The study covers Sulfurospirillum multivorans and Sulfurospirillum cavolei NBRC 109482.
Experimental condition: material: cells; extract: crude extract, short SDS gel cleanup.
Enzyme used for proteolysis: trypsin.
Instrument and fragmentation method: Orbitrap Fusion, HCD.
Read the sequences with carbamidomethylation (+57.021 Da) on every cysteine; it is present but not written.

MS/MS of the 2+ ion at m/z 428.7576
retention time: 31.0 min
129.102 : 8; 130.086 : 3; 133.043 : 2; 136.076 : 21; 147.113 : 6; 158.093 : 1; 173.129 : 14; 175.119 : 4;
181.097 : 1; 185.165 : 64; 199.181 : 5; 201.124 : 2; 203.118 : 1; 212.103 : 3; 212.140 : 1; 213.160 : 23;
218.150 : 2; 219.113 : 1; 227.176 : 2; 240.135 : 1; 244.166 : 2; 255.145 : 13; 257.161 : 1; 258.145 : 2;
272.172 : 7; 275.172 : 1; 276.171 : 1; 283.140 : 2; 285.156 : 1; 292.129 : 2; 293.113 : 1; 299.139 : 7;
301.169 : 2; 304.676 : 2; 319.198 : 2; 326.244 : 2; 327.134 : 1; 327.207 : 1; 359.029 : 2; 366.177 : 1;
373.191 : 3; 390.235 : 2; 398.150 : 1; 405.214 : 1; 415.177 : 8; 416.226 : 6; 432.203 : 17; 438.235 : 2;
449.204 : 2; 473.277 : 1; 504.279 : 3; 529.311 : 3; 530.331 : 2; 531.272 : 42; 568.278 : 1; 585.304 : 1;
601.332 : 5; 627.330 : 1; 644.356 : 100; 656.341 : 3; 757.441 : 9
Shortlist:
1) VIIVCPR (prob. 99%)
Precursor error: +0.7 ppm; Explained intensity: 70%; From protein: Rhodanese domain-containing protein (SMUL_0902, A0AA86AL17); Order not shown by the fragments: none
Peaks accounted for:
133.043	imm. C(cam)
158.093	y1-NH3
175.119	y1
185.165	a2
199.181	internal II-CO
213.160	b2
227.176	internal II
255.145	y2-NH3
272.172	y2
326.244	b3
373.191	internal IVC
415.177	y3-NH3
432.203	y3
531.272	y4
627.330	y5-NH3
644.356	y5
757.441	y6